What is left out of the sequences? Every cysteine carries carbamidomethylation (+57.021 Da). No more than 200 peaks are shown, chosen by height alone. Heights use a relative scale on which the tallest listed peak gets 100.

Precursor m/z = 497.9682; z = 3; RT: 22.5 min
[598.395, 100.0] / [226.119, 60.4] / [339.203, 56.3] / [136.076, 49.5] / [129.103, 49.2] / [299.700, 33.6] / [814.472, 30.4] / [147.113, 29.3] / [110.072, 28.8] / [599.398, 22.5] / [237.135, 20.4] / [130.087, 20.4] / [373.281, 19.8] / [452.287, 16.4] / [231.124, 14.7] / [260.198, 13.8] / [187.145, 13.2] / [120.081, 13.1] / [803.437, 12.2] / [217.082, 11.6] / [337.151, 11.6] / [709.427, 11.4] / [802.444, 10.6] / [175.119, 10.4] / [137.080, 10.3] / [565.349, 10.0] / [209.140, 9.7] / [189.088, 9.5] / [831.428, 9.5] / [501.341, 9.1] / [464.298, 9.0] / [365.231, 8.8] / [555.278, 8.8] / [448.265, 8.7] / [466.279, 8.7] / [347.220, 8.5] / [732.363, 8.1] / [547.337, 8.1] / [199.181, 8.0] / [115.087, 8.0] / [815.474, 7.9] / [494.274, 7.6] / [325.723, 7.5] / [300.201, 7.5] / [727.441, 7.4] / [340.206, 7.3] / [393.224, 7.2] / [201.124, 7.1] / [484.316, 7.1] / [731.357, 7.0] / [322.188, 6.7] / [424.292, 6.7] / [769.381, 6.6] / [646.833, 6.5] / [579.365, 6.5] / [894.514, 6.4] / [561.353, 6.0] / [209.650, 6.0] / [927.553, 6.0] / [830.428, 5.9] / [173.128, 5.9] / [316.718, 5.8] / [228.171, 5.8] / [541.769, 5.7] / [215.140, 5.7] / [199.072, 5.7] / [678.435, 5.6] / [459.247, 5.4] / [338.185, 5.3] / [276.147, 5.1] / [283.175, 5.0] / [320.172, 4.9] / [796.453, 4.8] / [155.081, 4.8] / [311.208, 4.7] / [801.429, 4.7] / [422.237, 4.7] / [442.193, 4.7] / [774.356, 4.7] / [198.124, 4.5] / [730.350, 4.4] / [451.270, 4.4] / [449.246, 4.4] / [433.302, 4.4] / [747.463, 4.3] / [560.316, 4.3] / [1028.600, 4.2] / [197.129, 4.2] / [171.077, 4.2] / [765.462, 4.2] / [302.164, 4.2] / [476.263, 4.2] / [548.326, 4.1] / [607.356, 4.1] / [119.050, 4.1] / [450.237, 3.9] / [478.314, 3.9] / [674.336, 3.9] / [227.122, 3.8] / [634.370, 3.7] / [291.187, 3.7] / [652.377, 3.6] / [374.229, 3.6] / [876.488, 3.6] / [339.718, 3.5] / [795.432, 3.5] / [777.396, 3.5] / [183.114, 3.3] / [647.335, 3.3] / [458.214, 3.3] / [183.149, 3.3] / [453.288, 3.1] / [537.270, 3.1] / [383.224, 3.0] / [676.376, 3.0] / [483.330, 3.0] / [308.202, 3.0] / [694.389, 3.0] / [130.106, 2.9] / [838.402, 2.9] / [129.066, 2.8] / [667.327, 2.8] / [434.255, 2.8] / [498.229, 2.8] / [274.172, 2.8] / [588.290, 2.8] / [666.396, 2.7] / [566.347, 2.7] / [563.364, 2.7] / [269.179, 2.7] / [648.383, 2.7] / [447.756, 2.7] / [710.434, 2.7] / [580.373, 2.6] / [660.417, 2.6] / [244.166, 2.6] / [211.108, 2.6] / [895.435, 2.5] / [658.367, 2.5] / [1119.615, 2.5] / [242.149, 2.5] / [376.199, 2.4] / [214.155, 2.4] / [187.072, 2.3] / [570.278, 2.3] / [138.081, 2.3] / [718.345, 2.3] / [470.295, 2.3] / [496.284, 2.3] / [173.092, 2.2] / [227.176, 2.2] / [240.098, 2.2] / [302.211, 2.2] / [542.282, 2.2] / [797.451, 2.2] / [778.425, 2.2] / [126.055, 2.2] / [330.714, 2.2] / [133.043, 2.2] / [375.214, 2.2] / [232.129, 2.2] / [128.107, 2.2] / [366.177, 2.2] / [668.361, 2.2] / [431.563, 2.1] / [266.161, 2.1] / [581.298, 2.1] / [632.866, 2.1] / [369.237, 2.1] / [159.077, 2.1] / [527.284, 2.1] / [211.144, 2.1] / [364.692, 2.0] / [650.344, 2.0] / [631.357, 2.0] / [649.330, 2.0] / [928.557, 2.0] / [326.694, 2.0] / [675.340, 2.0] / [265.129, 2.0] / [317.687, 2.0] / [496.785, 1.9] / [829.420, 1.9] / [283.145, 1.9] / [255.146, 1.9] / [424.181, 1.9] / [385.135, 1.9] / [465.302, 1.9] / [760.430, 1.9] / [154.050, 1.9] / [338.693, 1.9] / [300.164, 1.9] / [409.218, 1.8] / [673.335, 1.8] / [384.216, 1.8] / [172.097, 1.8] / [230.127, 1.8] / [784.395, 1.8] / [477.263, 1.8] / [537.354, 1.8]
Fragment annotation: 147.113 = y1, 260.198 = y2, 373.281 = y3, 187.145 = y3++, 501.341 = y4, 598.395 = y5, 299.700 = y5++, 727.441 = y6, 814.472 = y7, 927.553 = y8, 1028.600 = y9, 632.866 = y11++, 228.171 = b2, 365.231 = b3, 464.298 = b4, 565.349 = b5, 283.175 = b5++, 678.435 = b6, 339.718 = b6++, 765.462 = b7, 894.514 = b8, 447.756 = b8++, 496.284 = b9++, 1119.615 = b10, 560.316 = b10++, 129.103 = y1-H2O, 130.087 = y1-NH3, 483.330 = y4-H2O, 484.316 = y4-NH3, 291.187 = y5-NH3++, 709.427 = y6-H2O, 796.453 = y7-H2O, 211.144 = b2-NH3, 347.220 = b3-H2O, 547.337 = b5-H2O, 548.326 = b5-NH3, 274.172 = b5-H2O++, 660.417 = b6-H2O, 330.714 = b6-H2O++, 747.463 = b7-H2O, 374.229 = b7-H2O++, 876.488 = b8-H2O, 537.354 = a5, 173.128 = internal-VT-CO, 183.114 = internal-VT-H2O, 189.088 = internal-SE-CO, 197.129 = internal-TL-H2O, 198.124 = internal-PQ-CO, 199.072 = internal-SE-H2O, 199.181 = internal-II-CO, 201.124 = internal-VT, 209.140 = internal-HV-CO, 214.155 = internal-QI-CO, 215.140 = internal-TL, 217.082 = internal-SE, 226.119 = internal-PQ, 227.176 = internal-II, 237.135 = internal-HV, 242.149 = internal-QI, 266.161 = internal-KH, 320.172 = internal-HVT-H2O, 338.185 = internal-HVT, 339.203 = internal-PQI, 442.193 = internal-SEPQ, 451.270 = internal-HVTL, 452.287 = internal-PQII, 466.279 = internal-KHVT, 110.072 = immonium H, 130.106 = y1-H2O iso1, 227.122 = internal-PQ iso1, 300.201 = y5++ iso1, 340.206 = internal-PQI iso1, 453.288 = internal-PQII iso1, 465.302 = b4 iso1, 496.785 = b9++ iso1, 566.347 = b5 iso1, 599.398 = y5 iso1, 710.434 = y6-H2O iso1, 797.451 = y7-H2O iso1, 815.474 = y7 iso1, 928.557 = y8 iso1
Rank 1: VKHVTLSEPQIIK (very strong, 99%)
Mods: none
Monoisotopic mass: 1490.8821 Da
Precursor mass error: +0.5 ppm
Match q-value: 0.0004
Precursor neutral mass: 1490.883 Da

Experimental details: Biological source: Ursus arctos arctos. Conditions of this sample: material: blood plasma (EDTA); extract: 50K MWCO filter permeate. Cleaved with trypsin. The spectra come from Q Exactive HF, and fragmentation was by HCD.